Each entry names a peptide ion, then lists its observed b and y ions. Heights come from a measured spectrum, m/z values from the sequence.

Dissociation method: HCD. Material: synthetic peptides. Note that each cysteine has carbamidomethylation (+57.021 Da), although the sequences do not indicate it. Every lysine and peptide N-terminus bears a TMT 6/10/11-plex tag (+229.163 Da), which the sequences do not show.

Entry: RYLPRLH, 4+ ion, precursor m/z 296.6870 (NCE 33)
{156.077, 100} y(1),
{193.639, 49} b(1)(2+),
{261.661, 20} y(4)(2+),
{269.161, 21} y(2),
{275.171, 41} b(2)(2+),
{305.862, 80} b(5)(3+),
{331.713, 67} b(3)(2+),
{380.239, 12} b(4)(2+),
{386.271, 11} b(1),
{399.735, 1} y(6)(2+),
{425.262, 12} y(3),
{458.290, 3} b(5)(2+),
{522.315, 51} y(4),
{549.335, 3} b(2),
{635.399, 3} y(5),
{662.419, 4} b(3),
{759.471, 2} b(4),
{798.462, 1} y(6)

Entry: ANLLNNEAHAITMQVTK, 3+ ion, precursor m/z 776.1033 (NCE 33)
{301.207, 3} b(1),
{376.276, 25} y(1),
{415.250, 6} b(2),
{477.323, 44} y(2),
{528.334, 11} b(3),
{576.392, 33} y(3),
{603.825, 100} b(9)(2+),
{629.363, 11} y(9)(2+),
{639.344, 94} b(10)(2+),
{641.418, 19} b(4),
{664.882, 3} y(10)(2+),
{695.886, 39} b(11)(2+),
{704.450, 33} y(4),
{746.409, 19} b(12)(2+),
{755.461, 14} b(5),
{811.930, 6} b(13)(2+),
{835.491, 31} y(5),
{869.504, 8} b(6),
{875.959, 14} b(14)(2+),
{925.493, 6} b(15)(2+),
{936.539, 58} y(6),
{998.547, 25} b(7),
{1049.623, 33} y(7),
{1069.584, 56} b(8),
{1120.660, 22} y(8),
{1257.719, 3} y(9)

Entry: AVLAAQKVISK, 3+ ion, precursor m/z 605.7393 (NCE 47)
{301.207, 100} b(1),
{376.276, 37} y(1),
{400.276, 90} b(2),
{463.308, 52} y(2),
{513.360, 64} b(3),
{516.863, 5} y(5)(2+),
{570.879, 21} b(7)(2+),
{576.392, 35} y(3),
{584.397, 51} b(4),
{616.411, 3} y(7)(2+),
{620.413, 9} b(8)(2+),
{651.929, 2} y(8)(2+),
{655.434, 35} b(5),
{675.460, 19} y(4),
{676.955, 3} b(9)(2+),
{708.471, 4} y(9)(2+),
{783.493, 19} b(6)

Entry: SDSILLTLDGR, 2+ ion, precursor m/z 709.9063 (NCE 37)
{175.119, 10} y(1),
{232.140, 100} y(2),
{317.202, 5} b(1),
{347.167, 4} y(3),
{432.229, 25} b(2),
{460.251, 3} y(4),
{519.261, 17} b(3),
{561.299, 5} y(5),
{632.345, 32} b(4),
{674.383, 5} y(6),
{745.429, 38} b(5),
{787.467, 7} y(7),
{858.513, 18} b(6),
{900.551, 3} y(8),
{959.561, 9} b(7),
{987.583, 19} y(9),
{1072.645, 2} b(8),
{1102.610, 5} y(10),
{1187.672, 17} b(9)